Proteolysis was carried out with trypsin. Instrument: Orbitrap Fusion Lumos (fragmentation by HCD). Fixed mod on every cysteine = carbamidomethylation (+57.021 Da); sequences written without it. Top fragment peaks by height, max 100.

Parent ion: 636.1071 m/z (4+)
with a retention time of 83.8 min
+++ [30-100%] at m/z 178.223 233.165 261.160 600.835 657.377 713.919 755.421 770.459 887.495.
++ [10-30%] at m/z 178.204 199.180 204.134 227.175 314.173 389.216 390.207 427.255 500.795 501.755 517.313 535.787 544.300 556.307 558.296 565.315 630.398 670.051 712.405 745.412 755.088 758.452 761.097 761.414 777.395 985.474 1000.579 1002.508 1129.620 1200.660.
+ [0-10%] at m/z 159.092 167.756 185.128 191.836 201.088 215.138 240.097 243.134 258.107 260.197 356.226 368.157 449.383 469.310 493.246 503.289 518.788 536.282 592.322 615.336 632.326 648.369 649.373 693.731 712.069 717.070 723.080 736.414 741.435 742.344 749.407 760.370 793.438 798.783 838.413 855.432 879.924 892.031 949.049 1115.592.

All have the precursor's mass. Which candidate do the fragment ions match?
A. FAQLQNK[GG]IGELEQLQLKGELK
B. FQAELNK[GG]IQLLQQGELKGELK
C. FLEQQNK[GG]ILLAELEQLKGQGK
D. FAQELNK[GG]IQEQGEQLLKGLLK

Candidate C: FLEQQNK[GG]ILLAELEQLKGQGK.

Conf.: 99%
Peak labels: 185.128 -> int LA | 199.180 -> int IL-CO | 201.088 -> int AE | 204.134 -> y2 | 215.138 -> int LE-CO | 227.175 -> int IL | 233.165 -> a2 | 240.097 -> int EQ-H2O | 243.134 -> int LE | 258.107 -> int EQ | 261.160 -> b2 | 314.173 -> int LAE | 389.216 -> y4 | 390.207 -> b3 | 427.255 -> int LLAE | 493.246 -> b7-NH3²⁺ | 500.795 -> y9²⁺ | 501.755 -> b7²⁺ | 517.313 -> y5 | 556.307 -> y10-H2O²⁺ | 558.296 -> b8²⁺ | 565.315 -> y10²⁺ | 592.322 -> y11-NH3²⁺ | 600.835 -> y11²⁺ | 630.398 -> y6 | 648.369 -> y12-H2O²⁺ | 657.377 -> y12²⁺ | 713.919 -> y13²⁺ | 741.435 -> y7-NH3 | 742.344 -> b6-H2O | 758.452 -> y7 | 760.370 -> b6 | 761.097 -> y19³⁺ | 770.459 -> y14²⁺ | 798.783 -> y20³⁺ | 887.495 -> y8 | 985.474 -> b7-NH3 | 1000.579 -> y9 | 1002.508 -> b7 | 1115.592 -> b8 | 1129.620 -> y10 | 1200.660 -> y11